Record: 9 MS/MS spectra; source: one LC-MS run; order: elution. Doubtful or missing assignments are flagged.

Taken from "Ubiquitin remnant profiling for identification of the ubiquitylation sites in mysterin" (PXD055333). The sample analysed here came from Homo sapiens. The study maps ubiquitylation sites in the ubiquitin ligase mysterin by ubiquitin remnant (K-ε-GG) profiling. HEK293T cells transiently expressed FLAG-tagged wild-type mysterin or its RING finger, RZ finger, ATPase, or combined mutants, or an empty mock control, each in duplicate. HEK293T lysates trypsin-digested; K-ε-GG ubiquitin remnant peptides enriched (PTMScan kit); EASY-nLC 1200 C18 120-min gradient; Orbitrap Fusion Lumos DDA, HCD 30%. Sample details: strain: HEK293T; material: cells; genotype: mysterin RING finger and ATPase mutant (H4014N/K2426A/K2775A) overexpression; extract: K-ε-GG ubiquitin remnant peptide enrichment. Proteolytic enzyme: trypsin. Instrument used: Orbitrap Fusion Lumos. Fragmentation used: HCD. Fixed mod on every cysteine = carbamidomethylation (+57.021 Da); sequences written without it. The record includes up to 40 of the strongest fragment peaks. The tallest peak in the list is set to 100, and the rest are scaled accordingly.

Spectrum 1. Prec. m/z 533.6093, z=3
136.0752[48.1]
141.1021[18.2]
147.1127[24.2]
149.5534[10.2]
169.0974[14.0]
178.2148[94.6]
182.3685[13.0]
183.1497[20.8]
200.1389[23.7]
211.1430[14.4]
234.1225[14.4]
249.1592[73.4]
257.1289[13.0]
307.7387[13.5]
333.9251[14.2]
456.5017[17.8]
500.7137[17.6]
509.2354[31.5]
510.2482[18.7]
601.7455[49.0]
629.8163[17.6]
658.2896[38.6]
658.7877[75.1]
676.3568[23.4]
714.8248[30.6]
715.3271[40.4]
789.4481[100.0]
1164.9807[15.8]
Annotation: no assignments
Candidate sequences: unknown

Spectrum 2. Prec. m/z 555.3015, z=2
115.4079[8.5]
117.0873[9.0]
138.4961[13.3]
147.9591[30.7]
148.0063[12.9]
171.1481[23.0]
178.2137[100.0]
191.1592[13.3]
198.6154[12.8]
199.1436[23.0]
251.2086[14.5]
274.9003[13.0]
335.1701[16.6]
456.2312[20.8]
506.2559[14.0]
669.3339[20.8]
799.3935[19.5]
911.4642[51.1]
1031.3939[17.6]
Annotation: 171.15 is a2, 199.14 is b2, 335.17 is y5++, 456.23 is y7++, 669.33 is y5, 911.46 is y7
Candidate sequences: {"VVLEHEEVR": "45%", "another sequence or form": "55%"}

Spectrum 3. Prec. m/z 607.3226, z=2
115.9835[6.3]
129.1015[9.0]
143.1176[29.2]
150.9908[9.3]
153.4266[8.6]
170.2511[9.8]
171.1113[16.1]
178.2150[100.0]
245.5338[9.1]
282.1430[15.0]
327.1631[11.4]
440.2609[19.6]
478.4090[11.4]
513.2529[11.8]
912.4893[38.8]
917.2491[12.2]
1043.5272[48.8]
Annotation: 129.10 is y1-H2O, 143.12 is a2, 171.11 is b2, 440.26 is y4, 912.49 is y9, 1043.53 is y10
Candidate sequences: {"AVMSNLSAHGVK": "85%", "another sequence or form": "15%"}
Precursor mass error: +1.8 ppm | Protein's organism: Homo sapiens

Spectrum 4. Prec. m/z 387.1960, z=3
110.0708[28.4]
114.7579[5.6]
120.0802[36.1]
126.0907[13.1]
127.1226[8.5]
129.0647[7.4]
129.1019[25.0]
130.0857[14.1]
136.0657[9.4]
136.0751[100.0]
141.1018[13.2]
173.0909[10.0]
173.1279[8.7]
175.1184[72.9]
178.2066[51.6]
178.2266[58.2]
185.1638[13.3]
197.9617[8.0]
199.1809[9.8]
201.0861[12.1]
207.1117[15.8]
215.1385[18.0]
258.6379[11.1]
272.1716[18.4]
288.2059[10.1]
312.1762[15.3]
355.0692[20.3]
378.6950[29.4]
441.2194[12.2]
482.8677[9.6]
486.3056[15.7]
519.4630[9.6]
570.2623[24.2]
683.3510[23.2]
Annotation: 110.07 is immonium H, 136.08 is immonium Y, 175.12 is y1, 207.11 is a2, 312.18 is y2, 441.22 is y3, 570.26 is y4, 683.35 is y5
Candidate sequences: {"YAELLEEHR": "85%", "another sequence or form": "15%"}
Precursor mass error: -0.7 ppm | Protein's organism: Homo sapiens

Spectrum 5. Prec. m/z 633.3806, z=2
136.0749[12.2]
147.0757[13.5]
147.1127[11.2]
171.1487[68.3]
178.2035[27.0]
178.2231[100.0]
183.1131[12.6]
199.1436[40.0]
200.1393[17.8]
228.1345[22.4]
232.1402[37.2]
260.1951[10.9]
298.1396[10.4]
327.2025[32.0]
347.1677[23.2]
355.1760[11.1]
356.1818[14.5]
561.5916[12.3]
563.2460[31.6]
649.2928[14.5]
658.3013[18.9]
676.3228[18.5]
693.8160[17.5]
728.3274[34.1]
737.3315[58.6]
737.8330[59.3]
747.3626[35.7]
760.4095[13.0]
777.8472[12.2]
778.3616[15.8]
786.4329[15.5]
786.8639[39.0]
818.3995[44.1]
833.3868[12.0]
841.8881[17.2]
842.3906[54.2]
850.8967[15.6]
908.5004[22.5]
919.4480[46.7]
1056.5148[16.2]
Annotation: no assignments
Candidate sequences: unidentified
Seems to contain ions of: VVQVSAGDSHTAALTDDGR/3 at m/z 633.65, with 199.14 is b2, 232.14 is y2, 327.20 is b3, 347.17 is y3, 563.25 is y5, 676.32 is y6, 747.36 is y7, 818.40 is y8, 919.45 is y9

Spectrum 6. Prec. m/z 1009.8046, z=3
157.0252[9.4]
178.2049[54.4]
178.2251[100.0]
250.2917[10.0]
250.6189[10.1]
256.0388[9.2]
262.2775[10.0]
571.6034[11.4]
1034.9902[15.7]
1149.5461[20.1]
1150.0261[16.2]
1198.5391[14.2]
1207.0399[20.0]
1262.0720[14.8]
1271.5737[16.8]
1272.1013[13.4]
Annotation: no assignments
Candidate sequences: not identified

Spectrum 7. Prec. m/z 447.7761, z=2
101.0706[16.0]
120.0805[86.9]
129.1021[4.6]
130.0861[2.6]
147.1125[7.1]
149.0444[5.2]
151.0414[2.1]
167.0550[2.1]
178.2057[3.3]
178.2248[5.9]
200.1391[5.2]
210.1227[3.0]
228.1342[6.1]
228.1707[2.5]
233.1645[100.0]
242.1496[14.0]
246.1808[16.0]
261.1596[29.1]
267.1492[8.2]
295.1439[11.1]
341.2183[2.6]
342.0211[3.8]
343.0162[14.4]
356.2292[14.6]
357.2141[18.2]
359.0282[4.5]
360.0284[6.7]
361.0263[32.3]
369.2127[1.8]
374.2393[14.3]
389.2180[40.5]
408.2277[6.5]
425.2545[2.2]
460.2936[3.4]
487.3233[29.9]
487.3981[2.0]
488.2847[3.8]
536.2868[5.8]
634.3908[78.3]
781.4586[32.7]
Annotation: 101.07 is immonium Q, 120.08 is immonium F, 129.10 is y1-H2O, 130.09 is y1-NH3, 147.11 is y1, 200.14 is internal QV-CO, 228.13 is internal QV, 228.17 is y2-H2O, 233.16 is a2, 242.15 is internal LQ, 246.18 is y2, 261.16 is b2, 267.15 is internal FF-CO, 295.14 is internal FF, 341.22 is internal LQV, 356.23 is y3-H2O, 357.21 is y3-NH3, 374.24 is y3, 389.22 is internal FLQ, 408.23 is b3, 487.32 is y4, 488.28 is internal FLQV, 536.29 is internal FFLQ, 634.39 is y5, 781.46 is y6
Candidate sequences: {"LFFLQVK": "95%"}
Precursor mass error: +0.2 ppm

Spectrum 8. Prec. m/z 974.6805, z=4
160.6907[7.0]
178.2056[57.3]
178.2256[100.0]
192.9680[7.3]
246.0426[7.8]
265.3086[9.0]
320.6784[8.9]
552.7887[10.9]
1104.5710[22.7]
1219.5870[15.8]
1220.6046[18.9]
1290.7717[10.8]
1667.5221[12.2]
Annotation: 552.79 is y10++, 1104.57 is y10, 1219.59 is y11
Candidate sequences: {"ADCPPGNPAPTSNHGPDATEAEEDFVDPWTVQTSSAK": "60%", "another sequence or form": "40%"}

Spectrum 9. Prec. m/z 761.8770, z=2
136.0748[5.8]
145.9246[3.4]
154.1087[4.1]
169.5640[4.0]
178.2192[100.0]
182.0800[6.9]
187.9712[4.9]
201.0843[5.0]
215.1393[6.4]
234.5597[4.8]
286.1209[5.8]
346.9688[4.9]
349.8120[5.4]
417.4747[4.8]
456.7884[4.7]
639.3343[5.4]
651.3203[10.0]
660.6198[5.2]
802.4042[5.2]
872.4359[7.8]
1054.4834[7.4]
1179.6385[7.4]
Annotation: no assignments
Candidate sequences: unassigned